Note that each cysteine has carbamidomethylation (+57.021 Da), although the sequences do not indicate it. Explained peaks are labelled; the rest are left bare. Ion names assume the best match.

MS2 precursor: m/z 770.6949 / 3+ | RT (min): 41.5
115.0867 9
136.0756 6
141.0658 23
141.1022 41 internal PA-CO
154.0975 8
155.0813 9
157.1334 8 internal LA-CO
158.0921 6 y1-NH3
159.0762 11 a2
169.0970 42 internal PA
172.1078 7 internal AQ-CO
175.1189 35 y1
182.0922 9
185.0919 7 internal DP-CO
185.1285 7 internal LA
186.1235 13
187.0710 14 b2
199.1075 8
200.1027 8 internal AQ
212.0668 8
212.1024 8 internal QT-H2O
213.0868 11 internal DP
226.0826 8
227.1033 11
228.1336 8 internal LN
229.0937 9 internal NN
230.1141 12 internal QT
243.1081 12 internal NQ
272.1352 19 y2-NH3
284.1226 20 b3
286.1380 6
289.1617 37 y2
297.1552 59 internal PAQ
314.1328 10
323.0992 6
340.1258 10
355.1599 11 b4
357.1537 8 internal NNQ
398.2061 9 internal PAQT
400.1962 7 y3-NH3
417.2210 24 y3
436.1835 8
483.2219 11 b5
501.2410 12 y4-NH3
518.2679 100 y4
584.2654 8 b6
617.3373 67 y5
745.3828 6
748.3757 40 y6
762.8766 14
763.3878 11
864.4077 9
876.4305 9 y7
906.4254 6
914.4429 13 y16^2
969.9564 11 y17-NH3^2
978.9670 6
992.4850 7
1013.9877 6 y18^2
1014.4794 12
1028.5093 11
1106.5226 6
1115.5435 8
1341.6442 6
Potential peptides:
  ADPAQTSDTLALNNQMVTQNR, carrying a sodium ion in place of a proton (+21.982 Da) at an undetermined site (prob. 90%)
Neutral mass: 2309.063 Da

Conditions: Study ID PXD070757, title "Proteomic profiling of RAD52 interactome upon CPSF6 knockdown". Species sampled: Homo sapiens. Experimental condition: strain: HEK293T; material: cells; genotype: control shRNA; treatment: RAD52-FLAG bait; extract: anti-FLAG immunoprecipitation. Peptides were produced with trypsin as the protease. Instrument: Q Exactive; fragmentation: HCD.